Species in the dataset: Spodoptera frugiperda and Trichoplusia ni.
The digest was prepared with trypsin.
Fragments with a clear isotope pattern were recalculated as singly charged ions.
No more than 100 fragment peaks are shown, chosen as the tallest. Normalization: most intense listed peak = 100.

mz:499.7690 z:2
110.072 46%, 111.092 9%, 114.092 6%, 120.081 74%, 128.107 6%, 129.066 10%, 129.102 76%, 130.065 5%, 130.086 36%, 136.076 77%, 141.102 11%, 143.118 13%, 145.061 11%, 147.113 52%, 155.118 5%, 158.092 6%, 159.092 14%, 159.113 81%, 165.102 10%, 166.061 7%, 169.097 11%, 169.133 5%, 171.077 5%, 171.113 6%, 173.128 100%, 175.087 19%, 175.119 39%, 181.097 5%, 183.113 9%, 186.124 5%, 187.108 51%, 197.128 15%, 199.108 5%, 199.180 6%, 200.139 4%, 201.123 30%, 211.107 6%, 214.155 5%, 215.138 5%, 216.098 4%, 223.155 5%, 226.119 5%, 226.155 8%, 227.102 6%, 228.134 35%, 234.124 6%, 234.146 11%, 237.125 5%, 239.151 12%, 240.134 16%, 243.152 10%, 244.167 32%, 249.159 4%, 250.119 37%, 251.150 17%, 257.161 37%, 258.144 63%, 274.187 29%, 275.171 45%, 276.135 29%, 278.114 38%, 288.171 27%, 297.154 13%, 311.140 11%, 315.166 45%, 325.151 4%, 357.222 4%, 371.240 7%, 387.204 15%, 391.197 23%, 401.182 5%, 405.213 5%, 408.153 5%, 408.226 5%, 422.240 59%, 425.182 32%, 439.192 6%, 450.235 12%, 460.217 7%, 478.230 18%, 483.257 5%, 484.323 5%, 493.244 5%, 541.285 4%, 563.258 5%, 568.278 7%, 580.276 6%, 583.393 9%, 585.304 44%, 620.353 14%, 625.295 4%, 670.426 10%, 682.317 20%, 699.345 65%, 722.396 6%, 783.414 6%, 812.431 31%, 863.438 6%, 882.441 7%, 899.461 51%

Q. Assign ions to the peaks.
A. 147.113 y1, 275.171 y2, 422.240 y3, 585.304 y4, 699.345 y5, 812.431 y6, 899.461 y7, 450.235 y7++, 187.108 b2, 129.102 y1-H2O, 130.086 y1-NH3, 257.161 y2-H2O, 258.144 y2-NH3, 405.213 y3-NH3, 568.278 y4-NH3, 682.317 y5-NH3, 882.441 y7-NH3, 169.097 b2-H2O, 159.113 a2, 173.128 SI-CO internal, 183.113 SI-H2O internal, 200.139 IN-CO internal, 201.123 SI internal, 228.134 IN internal, 250.119 NY-CO internal, 276.135 FQ internal, 278.114 NY internal, 297.154 SIN-H2O internal, 311.140 YF internal, 315.166 SIN internal, 391.197 INY internal, 425.182 NYF internal, 478.230 SINY internal, 120.081 imm(F), 136.076 imm(Y)

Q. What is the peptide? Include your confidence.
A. VSINYFQK
How sure: very strong

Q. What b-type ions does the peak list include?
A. b2.

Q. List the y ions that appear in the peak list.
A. y1, y2, y3, y4, y5, y6 and y7.

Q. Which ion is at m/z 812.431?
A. For m/z 812.431, the assignment is y6: the last 6 residues (INYFQK), charge 1+.